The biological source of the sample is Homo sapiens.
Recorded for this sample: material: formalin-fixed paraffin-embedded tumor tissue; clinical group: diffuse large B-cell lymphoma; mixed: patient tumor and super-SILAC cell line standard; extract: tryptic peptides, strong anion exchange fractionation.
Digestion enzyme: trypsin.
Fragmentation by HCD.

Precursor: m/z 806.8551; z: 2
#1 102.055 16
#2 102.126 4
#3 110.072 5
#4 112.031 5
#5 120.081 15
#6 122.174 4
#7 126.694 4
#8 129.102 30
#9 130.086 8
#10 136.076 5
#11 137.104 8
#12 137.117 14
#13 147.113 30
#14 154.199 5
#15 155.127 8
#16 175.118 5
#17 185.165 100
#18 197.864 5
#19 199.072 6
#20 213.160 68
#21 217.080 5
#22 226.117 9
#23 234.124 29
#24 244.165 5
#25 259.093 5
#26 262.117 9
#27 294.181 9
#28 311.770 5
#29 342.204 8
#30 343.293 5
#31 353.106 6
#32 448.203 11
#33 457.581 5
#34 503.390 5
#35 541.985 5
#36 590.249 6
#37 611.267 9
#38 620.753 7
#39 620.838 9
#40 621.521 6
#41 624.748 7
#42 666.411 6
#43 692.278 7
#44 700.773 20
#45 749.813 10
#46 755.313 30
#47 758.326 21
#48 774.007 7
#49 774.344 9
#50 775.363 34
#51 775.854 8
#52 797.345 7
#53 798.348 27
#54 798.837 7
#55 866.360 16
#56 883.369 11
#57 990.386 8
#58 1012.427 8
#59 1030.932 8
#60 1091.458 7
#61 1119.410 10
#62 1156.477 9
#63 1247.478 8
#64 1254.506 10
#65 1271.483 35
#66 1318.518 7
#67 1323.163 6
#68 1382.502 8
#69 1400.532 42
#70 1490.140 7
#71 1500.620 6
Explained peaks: 147.113 -> y1 +K, 448.203 -> y4 +DAD, 611.267 -> y5 +Y, 755.313 -> y7 +GS, 883.369 -> y8 +Q, 1012.427 -> y9 +E, 1156.477 -> y11 +GS, 1271.483 -> y12 +N(+0.98), 1400.532 -> y13 +E, 700.773 -> y13 2+, 213.160 -> b2 +IV, 342.204 -> b3 +E, 129.102 -> y1-H2O, 130.086 -> y1-NH3, 866.360 -> y8-NH3, 185.165 -> a2, 798.348 -> precursor-NH3 2+, 199.072 -> SE-H2O internal, 217.080 -> SE internal, 102.055 -> Imm-E, 136.076 -> Imm-Y
Interpretation: IVEN(+0.98)GSEQGSYDADK
Estimated confidence: very high, 99%
Modifications: deamidation on N4
Elemental formula: C66H101N17O30
Theoretical neutral mass: 1611.6900 Da
Matched intensity: 54%
Bond coverage: 9 of 14
Taxon: Homo sapiens
Precursor neutral mass: 1611.696 Da
Residues whose order the peaks leave open: I1-V2, G5-S6, G9-S10, D12-D14